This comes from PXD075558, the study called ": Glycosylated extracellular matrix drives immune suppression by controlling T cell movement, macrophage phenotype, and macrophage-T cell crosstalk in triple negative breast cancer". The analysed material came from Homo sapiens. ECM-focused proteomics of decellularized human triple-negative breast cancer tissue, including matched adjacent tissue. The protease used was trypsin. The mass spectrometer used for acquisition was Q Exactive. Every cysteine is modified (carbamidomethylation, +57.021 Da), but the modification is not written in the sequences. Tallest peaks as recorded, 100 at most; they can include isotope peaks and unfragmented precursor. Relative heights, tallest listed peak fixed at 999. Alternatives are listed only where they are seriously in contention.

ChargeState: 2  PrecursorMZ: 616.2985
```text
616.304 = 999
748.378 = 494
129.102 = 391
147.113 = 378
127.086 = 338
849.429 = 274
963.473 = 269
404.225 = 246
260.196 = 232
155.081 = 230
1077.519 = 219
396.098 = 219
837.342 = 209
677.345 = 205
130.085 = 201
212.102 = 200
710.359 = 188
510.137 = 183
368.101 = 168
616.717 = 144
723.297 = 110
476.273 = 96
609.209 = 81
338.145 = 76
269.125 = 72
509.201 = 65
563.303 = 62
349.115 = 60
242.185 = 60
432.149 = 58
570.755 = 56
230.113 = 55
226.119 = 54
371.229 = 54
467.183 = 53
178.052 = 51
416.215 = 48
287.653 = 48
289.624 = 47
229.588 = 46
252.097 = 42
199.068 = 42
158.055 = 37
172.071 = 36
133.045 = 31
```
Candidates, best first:
1) GPNNTANSSEIK	0.99
Mods: none
Elemental formula: C49H82N16O21
Monoisotopic mass: 1230.5840 Da
Mass error: -1.3 ppm
Explained intensity: 54%
Order taken from the database: G1-P2, S9-E10
Labelled peaks: 127.09 -> a2, 129.10 -> y1-H2O, 130.09 -> y1-NH3, 147.11 -> y1, 155.08 -> b2, 212.10 -> internal-PN, 242.19 -> y2-H2O, 252.10 -> b3-NH3, 260.20 -> y2, 269.13 -> b3, 371.23 -> y3-H2O, 416.22 -> y8-H2O++, 467.18 -> b5-NH3, 476.27 -> y4, 563.30 -> y5, 677.35 -> y6, 748.38 -> y7, 849.43 -> y8, 963.47 -> y9, 1077.52 -> y10